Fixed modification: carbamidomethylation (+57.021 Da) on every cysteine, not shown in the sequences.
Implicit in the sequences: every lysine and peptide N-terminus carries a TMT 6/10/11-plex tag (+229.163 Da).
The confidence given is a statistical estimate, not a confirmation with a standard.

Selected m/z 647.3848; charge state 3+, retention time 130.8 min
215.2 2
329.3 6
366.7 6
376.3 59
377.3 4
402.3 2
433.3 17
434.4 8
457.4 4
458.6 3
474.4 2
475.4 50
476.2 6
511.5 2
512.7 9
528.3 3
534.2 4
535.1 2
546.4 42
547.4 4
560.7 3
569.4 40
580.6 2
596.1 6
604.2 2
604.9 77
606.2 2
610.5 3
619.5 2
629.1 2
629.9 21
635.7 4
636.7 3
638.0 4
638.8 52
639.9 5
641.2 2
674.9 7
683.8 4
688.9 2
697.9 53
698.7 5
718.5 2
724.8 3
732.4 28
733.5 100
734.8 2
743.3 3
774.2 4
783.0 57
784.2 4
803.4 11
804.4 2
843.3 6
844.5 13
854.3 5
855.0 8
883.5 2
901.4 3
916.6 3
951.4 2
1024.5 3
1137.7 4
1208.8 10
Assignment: VPALDNGQLAWAVK (99%)
Calculated mass: 1939.1297 Da | Explained intensity: 72% | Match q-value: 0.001 | Protein match: GPI anchored protein (PAPYR_1979, A0ABQ8UQH4) | Position in protein: 192-205 | Precursor neutral mass: 1939.133 Da
Fragment matches:
m/z 329.3: b1
m/z 366.7: y4 2+
m/z 376.3: y1
m/z 377.3: y1 iso1
m/z 402.3: y5 2+
m/z 475.4: y2
m/z 476.2: y2 iso1
m/z 512.7: b8 2+
m/z 546.4: y3
m/z 547.4: y3 iso1
m/z 569.4: b9 2+
m/z 604.9: b10 2+
m/z 610.5: b4
m/z 688.9: b11-H2O 2+
m/z 697.9: b11 2+
m/z 732.4: y4
m/z 733.5: b12 2+
m/z 783.0: b13 2+
m/z 803.4: y5
m/z 804.4: y5 iso1
m/z 916.6: y6
m/z 1024.5: b8
m/z 1137.7: b9
m/z 1208.8: b10

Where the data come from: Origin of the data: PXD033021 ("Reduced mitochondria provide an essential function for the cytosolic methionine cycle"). Source species: Paratrimastix pyriformis. The digestion used trypsin. Acquired on Orbitrap Fusion with CID. The fragment scans are low resolution (about ±0.5 m/z).